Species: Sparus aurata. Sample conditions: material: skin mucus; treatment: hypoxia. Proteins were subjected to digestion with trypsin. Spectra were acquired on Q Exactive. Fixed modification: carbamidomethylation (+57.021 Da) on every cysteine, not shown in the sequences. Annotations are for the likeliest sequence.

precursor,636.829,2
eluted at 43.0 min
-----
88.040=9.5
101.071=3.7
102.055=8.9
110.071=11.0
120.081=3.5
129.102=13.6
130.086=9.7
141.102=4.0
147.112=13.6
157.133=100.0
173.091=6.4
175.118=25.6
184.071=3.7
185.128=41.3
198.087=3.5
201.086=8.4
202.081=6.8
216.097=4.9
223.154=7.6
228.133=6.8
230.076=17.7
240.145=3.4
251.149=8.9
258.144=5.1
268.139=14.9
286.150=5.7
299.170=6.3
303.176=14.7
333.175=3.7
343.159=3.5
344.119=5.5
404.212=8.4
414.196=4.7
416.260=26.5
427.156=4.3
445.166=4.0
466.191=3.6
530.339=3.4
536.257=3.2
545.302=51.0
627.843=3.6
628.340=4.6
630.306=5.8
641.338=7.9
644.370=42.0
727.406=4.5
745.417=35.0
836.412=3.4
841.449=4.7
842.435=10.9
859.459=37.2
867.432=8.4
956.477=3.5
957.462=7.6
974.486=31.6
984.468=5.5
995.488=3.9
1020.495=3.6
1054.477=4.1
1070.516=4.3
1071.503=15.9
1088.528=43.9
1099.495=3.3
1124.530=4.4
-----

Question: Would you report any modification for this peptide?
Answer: No modification to report.

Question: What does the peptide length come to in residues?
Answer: 11 residues long.

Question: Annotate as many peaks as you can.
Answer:
88.040 immonium D
101.071 immonium Q
102.055 immonium E
157.133 a2+
175.118 y1+
185.128 b2+
198.087 int. NT-H2O
202.081 int. ND-CO
216.097 int. NT
228.133 int. LN
230.076 int. ND
286.150 y2-NH3+
299.170 b3+
303.176 y2+
343.159 int. LND
344.119 int. NDN
414.196 b4+
416.260 y3+
445.166 int. NDNT
536.257 y9-NH3++
545.302 y4+
644.370 y5+
727.406 y6-H2O+
745.417 y6+
841.449 y7-H2O+
842.435 y7-NH3+
859.459 y7+
956.477 y8-H2O+
957.462 y8-NH3+
974.486 y8+
1070.516 y9-H2O+
1071.503 y9-NH3+
1088.528 y9+

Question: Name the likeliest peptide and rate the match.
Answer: ALNDNTVELQR
Reliability: 99%

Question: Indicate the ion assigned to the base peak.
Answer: The m/z 157.133 peak is a2+, meaning the first 2 residues (AL), charge 1+, minus CO.

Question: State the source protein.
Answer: Desmoplakin b (LOC115591463, A0A671W820), residues 1381 to 1391.